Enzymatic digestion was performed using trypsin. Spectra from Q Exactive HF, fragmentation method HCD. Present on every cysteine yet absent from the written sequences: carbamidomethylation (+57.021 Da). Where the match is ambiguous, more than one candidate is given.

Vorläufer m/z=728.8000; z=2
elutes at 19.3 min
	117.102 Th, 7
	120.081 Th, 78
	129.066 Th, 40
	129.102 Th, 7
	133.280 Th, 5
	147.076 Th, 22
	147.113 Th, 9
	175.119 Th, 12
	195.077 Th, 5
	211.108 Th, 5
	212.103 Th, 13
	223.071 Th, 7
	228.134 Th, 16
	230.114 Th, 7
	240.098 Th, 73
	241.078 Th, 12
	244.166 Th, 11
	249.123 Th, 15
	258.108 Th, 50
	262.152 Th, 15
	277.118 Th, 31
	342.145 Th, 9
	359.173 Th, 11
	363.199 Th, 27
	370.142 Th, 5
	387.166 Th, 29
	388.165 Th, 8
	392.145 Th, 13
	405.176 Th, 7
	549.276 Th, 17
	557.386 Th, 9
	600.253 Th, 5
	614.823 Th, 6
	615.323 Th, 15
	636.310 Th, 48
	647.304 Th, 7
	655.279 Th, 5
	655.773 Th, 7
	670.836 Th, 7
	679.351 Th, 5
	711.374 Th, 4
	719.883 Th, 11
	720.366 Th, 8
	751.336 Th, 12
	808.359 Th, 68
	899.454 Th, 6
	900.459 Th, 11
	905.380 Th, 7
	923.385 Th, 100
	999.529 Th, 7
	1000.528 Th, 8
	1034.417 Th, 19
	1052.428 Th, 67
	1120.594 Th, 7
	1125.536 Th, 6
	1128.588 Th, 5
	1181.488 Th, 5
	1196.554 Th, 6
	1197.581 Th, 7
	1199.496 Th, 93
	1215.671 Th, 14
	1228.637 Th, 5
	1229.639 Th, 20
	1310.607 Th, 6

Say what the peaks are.
y8 923.385, y10 1199.496, immonium F 120.081, b2-18 240.098, y7 808.359, y9 1052.428, b2 258.108, y5 636.310, FE internal 277.118, b3-18 387.166, y3 363.199, y9-18 1034.417, y4 549.276, FE-28 internal 249.123, y2 262.152, FED internal 392.145, y6 751.336, y1 175.119, a2 230.114, y8-18 905.380, b3 405.176, y11-17^2+ 655.773, y11-18^2+ 655.279, y10-18 1181.488, y10^2+ 600.253

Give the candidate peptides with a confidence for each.
EQFEDGDSWTSR (99%)

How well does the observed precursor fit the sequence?
Error -3.3 ppm vs. calculated m/z 728.8024.

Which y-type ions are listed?
y1, y2, y3, y4, y5, y6, y7, y8, y9 and y10.